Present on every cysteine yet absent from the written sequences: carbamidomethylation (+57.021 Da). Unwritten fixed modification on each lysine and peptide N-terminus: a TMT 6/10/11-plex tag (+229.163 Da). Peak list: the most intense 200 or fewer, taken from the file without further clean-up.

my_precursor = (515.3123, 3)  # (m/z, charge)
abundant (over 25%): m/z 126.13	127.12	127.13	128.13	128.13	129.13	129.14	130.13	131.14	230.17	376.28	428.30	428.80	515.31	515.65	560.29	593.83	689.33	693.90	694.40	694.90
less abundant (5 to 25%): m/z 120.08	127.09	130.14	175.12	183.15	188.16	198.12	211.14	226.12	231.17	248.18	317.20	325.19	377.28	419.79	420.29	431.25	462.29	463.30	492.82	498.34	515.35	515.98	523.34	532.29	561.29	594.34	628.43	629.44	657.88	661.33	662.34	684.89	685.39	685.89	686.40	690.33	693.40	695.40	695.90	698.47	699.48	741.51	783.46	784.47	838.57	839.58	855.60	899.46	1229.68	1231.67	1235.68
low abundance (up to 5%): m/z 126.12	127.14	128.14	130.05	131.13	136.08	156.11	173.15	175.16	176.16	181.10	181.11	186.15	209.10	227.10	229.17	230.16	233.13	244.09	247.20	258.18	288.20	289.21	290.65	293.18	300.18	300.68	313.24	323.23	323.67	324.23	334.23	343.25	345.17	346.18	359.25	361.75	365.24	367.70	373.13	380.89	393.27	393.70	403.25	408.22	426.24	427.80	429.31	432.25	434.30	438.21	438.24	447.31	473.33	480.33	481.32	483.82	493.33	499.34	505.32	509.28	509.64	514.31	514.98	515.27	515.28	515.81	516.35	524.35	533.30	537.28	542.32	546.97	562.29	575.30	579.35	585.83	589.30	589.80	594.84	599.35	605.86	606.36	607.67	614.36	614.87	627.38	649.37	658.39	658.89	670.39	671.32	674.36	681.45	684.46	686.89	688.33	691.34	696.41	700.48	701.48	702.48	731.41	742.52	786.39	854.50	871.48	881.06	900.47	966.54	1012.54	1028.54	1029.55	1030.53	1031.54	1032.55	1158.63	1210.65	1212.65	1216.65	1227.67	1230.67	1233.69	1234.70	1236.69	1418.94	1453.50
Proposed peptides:
#1 SNEEPLLRK (99%)
Modified residues: only the fixed ones
Chemical formula: C62[13C]8H120N16[15N]2O20
Matched intensity: 65%
Bonds covered: 8 of 8
From protein: Ribonucleoside-diphosphate reductase subunit M2 B (RRM2B, Q7LG56)
Location: 29-37
Protein's organism: Homo sapiens
Precursor neutral mass: 1542.915 Da
Order taken from the database: none
Interpreted peaks: [(230.17, "tag ion"), (128.13, "reporter"), (129.13, "reporter"), (515.31, "parent 3+"), (515.65, "parent 3+ isotope"), (428.30, "y5 2+"), (127.13, "reporter"), (689.33, "b4"), (376.28, "y1"), (560.29, "b3"), (131.14, "reporter"), (128.13, "reporter"), (127.12, "reporter"), (130.13, "reporter"), (428.80, "y5 2+ isotope"), (129.14, "reporter"), (126.13, "reporter"), (130.14, "reporter"), (628.43, "y3-NH3"), (690.33, "b4 isotope"), (661.33, "a4"), (515.98, "parent 3+ 2nd isotope"), (431.25, "b2"), (532.29, "a3"), (838.57, "y5-NH3"), (899.46, "b6"), (561.29, "b3 isotope"), (419.79, "y5-NH3 2+"), (741.51, "y4-NH3"), (317.20, "b1"), (231.17, "tag ion isotope"), (492.82, "y6 2+"), (629.44, "y3-NH3 isotope"), (377.28, "y1 isotope"), (855.60, "y5"), (420.29, "y5-NH3 2+ isotope"), (662.34, "a4 isotope"), (839.58, "y5-NH3 isotope"), (403.25, "a2"), (493.33, "y6 2+ isotope"), (483.82, "y6-H2O 2+"), (900.47, "b6 isotope"), (742.52, "y4-NH3 isotope"), (671.32, "b4-H2O"), (786.39, "b5"), (432.25, "b2 isotope"), (289.21, "a1"), (614.36, "y8 2+"), (533.30, "a3 isotope"), (871.48, "a6"), (429.31, "y5 2+ 2nd isotope"), (127.14, "reporter"), (480.33, "PLLR internal"), (128.14, "reporter"), (1012.54, "b7"), (323.23, "y3 2+"), (131.13, "reporter"), (614.87, "y8 2+ isotope"), (258.18, "y2-NH3 2+"), (324.23, "PLL internal"), (373.13, "NEE internal"), (605.86, "y8-NH3 2+"), (691.34, "b4 2nd isotope"), (562.29, "b3 2nd isotope"), (606.36, "y8-NH3 2+ isotope"), (126.12, "reporter"), (359.25, "y1-NH3"), (509.64, "parent-NH3 3+")]

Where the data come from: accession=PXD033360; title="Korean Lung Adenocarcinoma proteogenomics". The sample under study is from Homo sapiens. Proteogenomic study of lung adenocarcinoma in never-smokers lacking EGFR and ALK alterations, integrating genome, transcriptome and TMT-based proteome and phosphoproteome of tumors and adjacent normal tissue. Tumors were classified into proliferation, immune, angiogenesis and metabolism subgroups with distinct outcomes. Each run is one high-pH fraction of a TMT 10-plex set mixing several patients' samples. Conditions of this sample: material: lung tissue; clinical group: never-smoker lung adenocarcinoma without EGFR or ALK alteration; extract: tryptic peptides, high-pH reversed-phase fraction, global proteome; fraction: 17. For digestion, trypsin was used. Run on Q Exactive, fragmented with HCD.